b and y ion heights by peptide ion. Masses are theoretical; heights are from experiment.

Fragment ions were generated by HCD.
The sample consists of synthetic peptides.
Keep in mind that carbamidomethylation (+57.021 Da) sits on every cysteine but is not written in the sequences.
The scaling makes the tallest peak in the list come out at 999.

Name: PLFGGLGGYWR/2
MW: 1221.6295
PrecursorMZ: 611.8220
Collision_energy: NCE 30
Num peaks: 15
175.119 40 y1
211.144 519 b2
358.213 70 b3
361.198 20 y2
415.234 20 b4
472.255 20 b5
506.754 30 y9++
581.283 40 y4
585.340 20 b6
638.305 210 y5
751.389 60 y6
808.410 130 y7
865.432 509 y8
1012.500 999 y9
1125.584 180 y10

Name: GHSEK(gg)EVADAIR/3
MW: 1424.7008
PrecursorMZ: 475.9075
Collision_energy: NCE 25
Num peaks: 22
175.119 50 y1
195.088 210 b2
273.156 30 y5++
282.120 30 b3
288.203 40 y2
322.690 50 y6++
327.154 90 b5++
359.240 200 y3
391.675 220 b6++
411.162 50 b4
441.209 290 b7++
474.267 529 y4
476.728 100 b8++
508.280 50 y8++
534.241 30 b9++
545.304 999 y5
616.318 80 y10++
644.373 240 y6
653.300 60 b5
773.415 60 y7
782.343 100 b6
881.411 20 b7

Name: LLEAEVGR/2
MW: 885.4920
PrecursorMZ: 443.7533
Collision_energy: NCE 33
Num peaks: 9
175.119 50 y1
227.175 200 b2
232.140 80 y2
331.209 140 y3
356.218 20 b3
460.251 100 y4
531.289 390 y5
660.331 999 y6
773.415 180 y7

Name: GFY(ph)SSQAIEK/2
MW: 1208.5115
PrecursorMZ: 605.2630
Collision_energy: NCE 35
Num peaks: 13
147.113 689 y1
205.097 579 b2
276.155 569 y2
389.239 450 y3
448.127 629 b3
460.277 549 y4
535.159 70 b4
576.752 130 y9++
588.335 120 y5
675.367 490 y6
762.399 999 y7
821.287 50 b7
1005.429 859 y8

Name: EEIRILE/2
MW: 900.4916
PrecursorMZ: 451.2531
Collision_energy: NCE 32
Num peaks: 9
148.060 999 y1
259.092 135 b2
261.145 243 y2
528.278 243 b4
530.330 594 y4
641.362 216 b5
643.414 918 y5
754.446 189 b6
772.456 162 y6

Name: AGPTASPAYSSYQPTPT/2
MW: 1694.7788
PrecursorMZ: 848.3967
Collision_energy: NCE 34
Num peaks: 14
217.118 999 y2
226.119 20 b3
318.166 40 y3
327.166 40 b4
398.203 30 b5
415.219 70 y4
485.235 40 b6
582.288 10 b7
653.325 30 b8
816.389 30 b9
903.421 10 b10
990.453 20 b11
1153.516 20 b12
1281.575 20 b13

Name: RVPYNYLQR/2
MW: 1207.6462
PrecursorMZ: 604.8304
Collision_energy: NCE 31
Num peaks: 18
175.119 539 y1
256.177 250 b2
303.178 30 y2
315.672 30 b5++
397.203 60 b6++
416.262 20 y3
477.246 230 y7++
516.293 60 b4
526.780 30 y8++
579.325 80 y4
630.336 290 b5
693.368 80 y5
793.399 350 b6
856.431 100 y6
906.483 320 b7
953.484 999 y7
1034.542 390 b8
1052.552 440 y8

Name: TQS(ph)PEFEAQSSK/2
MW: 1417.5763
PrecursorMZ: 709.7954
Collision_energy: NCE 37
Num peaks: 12
147.113 290 y1
230.114 569 b2
234.145 330 y2
321.177 629 y3
397.112 120 b3
449.235 240 y4
511.743 120 y9++
520.273 579 y5
649.315 440 y6
796.384 999 y7
925.426 290 y8
1022.479 619 y9

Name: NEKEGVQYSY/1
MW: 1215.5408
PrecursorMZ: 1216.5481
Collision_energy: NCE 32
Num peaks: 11
244.093 300 b2
372.188 280 b3
432.177 100 y3
501.230 929 b4
558.252 689 b5
560.235 140 y4
657.320 999 b6
785.379 509 b7
948.442 300 b8
973.463 579 y8
1035.474 190 b9

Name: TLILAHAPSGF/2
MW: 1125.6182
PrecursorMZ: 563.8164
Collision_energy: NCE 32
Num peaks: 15
166.086 360 y1
215.139 999 b2
223.108 150 y2
310.140 50 y3
328.223 170 b3
407.193 310 y4
456.751 40 y9++
478.230 210 y5
615.289 200 y6
649.403 70 b6
686.326 240 y7
720.440 160 b7
799.410 410 y8
904.525 30 b9
912.494 579 y9

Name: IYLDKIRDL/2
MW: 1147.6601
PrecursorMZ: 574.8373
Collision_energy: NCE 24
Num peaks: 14
132.102 93 y1
277.155 480 b2
390.239 67 b3
403.230 80 y3
436.764 666 y7++
505.266 107 b4
509.290 293 b8++
516.314 133 y4
518.295 999 y8++
644.409 200 y5
746.445 53 b6
759.436 413 y6
872.520 826 y7
1035.583 120 y8